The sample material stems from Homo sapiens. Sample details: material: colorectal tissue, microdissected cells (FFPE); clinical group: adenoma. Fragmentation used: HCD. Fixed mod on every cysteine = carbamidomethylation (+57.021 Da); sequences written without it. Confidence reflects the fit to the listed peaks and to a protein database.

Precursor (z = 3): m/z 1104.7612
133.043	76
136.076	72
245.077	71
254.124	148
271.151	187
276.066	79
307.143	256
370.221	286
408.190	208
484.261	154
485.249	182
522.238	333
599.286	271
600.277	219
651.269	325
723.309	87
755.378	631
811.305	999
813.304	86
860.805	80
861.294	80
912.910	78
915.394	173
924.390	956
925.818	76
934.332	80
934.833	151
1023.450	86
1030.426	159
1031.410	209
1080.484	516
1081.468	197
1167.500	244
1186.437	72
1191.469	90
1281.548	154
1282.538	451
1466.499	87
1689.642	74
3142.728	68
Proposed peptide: NRVNDGVCDCCDGTDEYN(+0.98)SGVICENTCK
P(correct): 0.90
Next best: NRVNDGVCDCCDGTDEYNSGVICENTCK picked at isotope +1 0.10
A deamidated peptide is hard to tell from a heavier isotope of the unmodified one.
Formula: C126H198N40O55S5 | Calculated mass: 3311.2530 Da | Precursor error: +2.7 ppm | Share of listed intensity explained: 86% | Bonds covered: 19 of 27 | Protein match: Glucosidase 2 subunit beta (PRKCSH, P14314) | Organism: Homo sapiens | Residues whose order the peaks leave open: N1-R2, G6-V7, C10-T14, D15-E16, C27-K28
Fragment ions under the best match:
133.043 → immonium C(cam)
136.076 → immonium Y
245.077 → int(DE)
254.124 → b2-NH3
271.151 → b2
276.066 → int(CD)
307.143 → y2
370.221 → b3
408.190 → y3
484.261 → b4
485.249 → int(RVND)
522.238 → y4
599.286 → b5
651.269 → y5
723.309 → y12++
755.378 → b7
811.305 → y6
860.805 → b15-H2O++
861.294 → b15-NH3++
915.394 → b8
924.390 → y7
925.818 → b16-NH3++
934.332 → b16++
934.833 → b16++ 13C
1023.450 → y8
1030.426 → b9
1080.484 → y9
1167.500 → y10
1186.437 → b21-NH3++
1282.538 → y11
1689.642 → y14